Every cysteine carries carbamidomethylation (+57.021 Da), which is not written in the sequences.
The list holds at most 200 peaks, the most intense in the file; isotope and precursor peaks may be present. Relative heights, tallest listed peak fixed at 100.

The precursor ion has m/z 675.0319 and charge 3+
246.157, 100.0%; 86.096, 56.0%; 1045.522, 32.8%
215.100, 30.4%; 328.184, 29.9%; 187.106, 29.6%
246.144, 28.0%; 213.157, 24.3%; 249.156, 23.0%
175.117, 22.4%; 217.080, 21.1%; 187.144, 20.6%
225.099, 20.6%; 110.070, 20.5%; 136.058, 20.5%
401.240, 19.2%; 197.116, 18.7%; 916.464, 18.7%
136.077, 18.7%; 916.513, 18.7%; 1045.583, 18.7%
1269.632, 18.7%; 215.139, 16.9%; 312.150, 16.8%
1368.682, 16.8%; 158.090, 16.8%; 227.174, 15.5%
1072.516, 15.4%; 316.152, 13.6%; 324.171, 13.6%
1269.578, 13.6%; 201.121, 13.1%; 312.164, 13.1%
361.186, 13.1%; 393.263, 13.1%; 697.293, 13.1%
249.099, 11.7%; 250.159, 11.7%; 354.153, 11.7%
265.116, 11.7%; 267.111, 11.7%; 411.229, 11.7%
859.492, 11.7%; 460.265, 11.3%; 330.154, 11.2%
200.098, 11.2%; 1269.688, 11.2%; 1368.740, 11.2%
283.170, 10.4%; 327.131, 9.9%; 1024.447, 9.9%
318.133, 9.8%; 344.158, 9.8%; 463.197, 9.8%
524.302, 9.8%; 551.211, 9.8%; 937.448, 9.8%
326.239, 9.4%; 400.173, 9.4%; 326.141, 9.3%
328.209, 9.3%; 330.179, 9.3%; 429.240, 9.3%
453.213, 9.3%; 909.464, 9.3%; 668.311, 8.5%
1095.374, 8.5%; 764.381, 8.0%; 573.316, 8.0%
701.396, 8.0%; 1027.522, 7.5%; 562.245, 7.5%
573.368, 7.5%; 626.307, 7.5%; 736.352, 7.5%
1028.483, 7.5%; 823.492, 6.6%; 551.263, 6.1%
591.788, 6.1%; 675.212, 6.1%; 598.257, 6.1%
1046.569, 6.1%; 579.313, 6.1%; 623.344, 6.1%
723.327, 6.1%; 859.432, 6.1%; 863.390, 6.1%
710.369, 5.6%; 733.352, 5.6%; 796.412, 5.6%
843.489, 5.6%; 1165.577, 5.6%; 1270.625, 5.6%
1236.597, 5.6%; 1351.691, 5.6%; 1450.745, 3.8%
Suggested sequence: LTDVLLVSHEGSAQIVDAR
Reliability: firm
Molecular formula: C87H147N25O30 | Precursor error: -0.3 ppm | Matched intensity: 40% | Backbone bonds with an ion: 11 of 18 | Order taken from the database: L1-T2, D3-V4, E10-A13, I15-V16
Fragment matches: 175.117: y1, 246.157: y2, 361.186: y3, 701.396: y6, 1045.522: y10, 591.788: y11^2+, 1269.632: y12, 1368.682: y13, 215.139: b2, 429.240: b4, 1450.745: b14, 158.090: y1-NH3, 344.158: y3-NH3, 1027.522: y10-H2O, 1028.483: y10-NH3, 1165.577: y11-NH3, 626.307: y12-H2O^2+, 312.150: b3-H2O, 411.229: b4-H2O, 524.302: b5-H2O, 823.492: b8-H2O, 916.464: b18-NH3^2+, 187.144: a2, 401.240: a4, 316.152: int TDV, 328.184: int DVL, 86.096: Imm-L/I, 110.070: Imm-H, 1270.625: y12 isotope

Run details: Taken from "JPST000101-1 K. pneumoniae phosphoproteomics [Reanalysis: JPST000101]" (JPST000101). Species of origin: Klebsiella pneumoniae. Experimental condition: extract: phosphopeptide enrichment. Digestion protease: trypsin. Data acquired on TripleTOF 5600.